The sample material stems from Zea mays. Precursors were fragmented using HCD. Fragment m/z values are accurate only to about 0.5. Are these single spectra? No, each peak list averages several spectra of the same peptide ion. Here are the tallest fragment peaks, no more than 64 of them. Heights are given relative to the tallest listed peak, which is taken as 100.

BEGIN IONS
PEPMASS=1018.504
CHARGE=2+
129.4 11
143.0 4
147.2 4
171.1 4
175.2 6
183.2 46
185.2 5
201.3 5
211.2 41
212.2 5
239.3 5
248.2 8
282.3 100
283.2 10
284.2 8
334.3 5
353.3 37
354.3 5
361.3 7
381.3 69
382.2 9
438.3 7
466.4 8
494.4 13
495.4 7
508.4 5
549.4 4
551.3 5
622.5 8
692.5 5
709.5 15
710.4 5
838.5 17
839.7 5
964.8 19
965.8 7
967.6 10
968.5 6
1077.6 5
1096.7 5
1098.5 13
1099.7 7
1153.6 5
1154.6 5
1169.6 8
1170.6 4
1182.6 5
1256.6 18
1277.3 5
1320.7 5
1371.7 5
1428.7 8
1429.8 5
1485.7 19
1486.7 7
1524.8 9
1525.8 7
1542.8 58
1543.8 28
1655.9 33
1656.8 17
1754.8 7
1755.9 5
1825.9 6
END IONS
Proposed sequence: PIAVIGGGDSAMEESNFLTK
ID confidence: confident
Mods: none; Backbone bonds with an ion: 18 of 19
Fragment assignments:
| m/z | ion |
|---|---|
| 147.2 | y1+ |
| 183.2 | a2+ |
| 211.2 | b2+ |
| 248.2 | y2+ |
| 282.3 | b3+ |
| 353.3 | a4+ |
| 361.3 | y3+ |
| 381.3 | b4+ |
| 382.2 | b4+ iso1 |
| 466.4 | a5+ |
| 494.4 | b5+ |
| 508.4 | y4+ |
| 551.3 | b6+ |
| 622.5 | y5+ |
| 692.5 | y6-NH3+ |
| 709.5 | y6+ |
| 710.4 | y6+ iso1 |
| 838.5 | y7+ |
| 839.7 | y7+ iso1 |
| 967.6 | y8+ |
| 968.5 | y8+ iso1 |
| 1098.5 | y9+ |
| 1099.7 | y9+ iso1 |
| 1169.6 | y10+ |
| 1170.6 | y10+ iso1 |
| 1256.6 | y11+ |
| 1371.7 | y12+ |
| 1428.7 | y13+ |
| 1429.8 | y13+ iso1 |
| 1485.7 | y14+ |
| 1486.7 | y14+ iso1 |
| 1524.8 | y15-H2O+ |
| 1542.8 | y15+ |
| 1543.8 | y15+ iso1 |
| 1655.9 | y16+ |
| 1656.8 | y16+ iso1 |
| 1754.8 | y17+ |
| 1755.9 | y17+ iso1 |
| 1825.9 | y18+ |